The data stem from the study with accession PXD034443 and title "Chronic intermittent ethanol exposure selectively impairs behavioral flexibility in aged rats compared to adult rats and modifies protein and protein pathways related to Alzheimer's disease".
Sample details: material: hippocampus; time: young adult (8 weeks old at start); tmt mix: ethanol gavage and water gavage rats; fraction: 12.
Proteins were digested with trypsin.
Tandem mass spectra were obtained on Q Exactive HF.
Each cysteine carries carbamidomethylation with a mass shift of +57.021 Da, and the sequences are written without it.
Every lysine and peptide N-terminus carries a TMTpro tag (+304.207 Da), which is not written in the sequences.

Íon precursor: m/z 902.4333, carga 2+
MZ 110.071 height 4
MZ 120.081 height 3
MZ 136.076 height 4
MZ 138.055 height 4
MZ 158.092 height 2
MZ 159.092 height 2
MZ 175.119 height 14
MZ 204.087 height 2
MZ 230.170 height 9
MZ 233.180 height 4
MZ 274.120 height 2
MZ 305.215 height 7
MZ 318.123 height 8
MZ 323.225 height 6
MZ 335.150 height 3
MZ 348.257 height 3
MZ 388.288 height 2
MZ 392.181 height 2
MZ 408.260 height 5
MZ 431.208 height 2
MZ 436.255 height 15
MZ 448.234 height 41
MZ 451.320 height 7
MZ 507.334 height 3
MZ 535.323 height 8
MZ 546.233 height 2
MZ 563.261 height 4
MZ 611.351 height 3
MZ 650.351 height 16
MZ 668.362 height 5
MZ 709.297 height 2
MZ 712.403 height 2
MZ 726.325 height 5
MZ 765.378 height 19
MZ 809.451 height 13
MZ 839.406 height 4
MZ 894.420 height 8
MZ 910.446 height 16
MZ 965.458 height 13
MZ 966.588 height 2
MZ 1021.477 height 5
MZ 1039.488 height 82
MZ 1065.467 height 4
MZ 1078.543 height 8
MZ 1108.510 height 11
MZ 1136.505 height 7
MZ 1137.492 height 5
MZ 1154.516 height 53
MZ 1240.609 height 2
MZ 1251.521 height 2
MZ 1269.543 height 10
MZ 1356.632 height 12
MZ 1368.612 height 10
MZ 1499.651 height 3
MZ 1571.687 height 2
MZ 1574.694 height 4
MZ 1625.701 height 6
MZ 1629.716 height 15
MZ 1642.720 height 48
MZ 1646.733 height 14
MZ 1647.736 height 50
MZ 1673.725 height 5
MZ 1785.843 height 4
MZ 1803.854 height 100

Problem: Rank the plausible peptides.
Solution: MVDN(deam)EAIYDICR (confident, 99%)

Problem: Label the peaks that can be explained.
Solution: 136.076 [Y immonium]; 158.092 [y1-NH3]; 175.119 [y1]; 274.120 [int. IC]; 305.215 [tag ion]; 318.123 [y2-NH3]; 335.150 [y2]; 392.181 [int. IYD]; 408.260 [a1]; 431.208 [y3-NH3]; 436.255 [b1]; 448.234 [y3]; 507.334 [a2]; 535.323 [b2]; 546.233 [y4-NH3]; 563.261 [y4]; 650.351 [b3]; 709.297 [y5-NH3]; 726.325 [y5]; 765.378 [b4]; 839.406 [y6]; 894.420 [b5]; 910.446 [y7]; 965.458 [b6]; 1021.477 [y8-H2O]; 1039.488 [y8]; 1078.543 [b7]; 1136.505 [y9-H2O]; 1137.492 [y9-NH3]; 1154.516 [y9]; 1251.521 [y10-H2O]; 1269.543 [y10]; 1356.632 [b9]; 1368.612 [y11]; 1803.854 [p]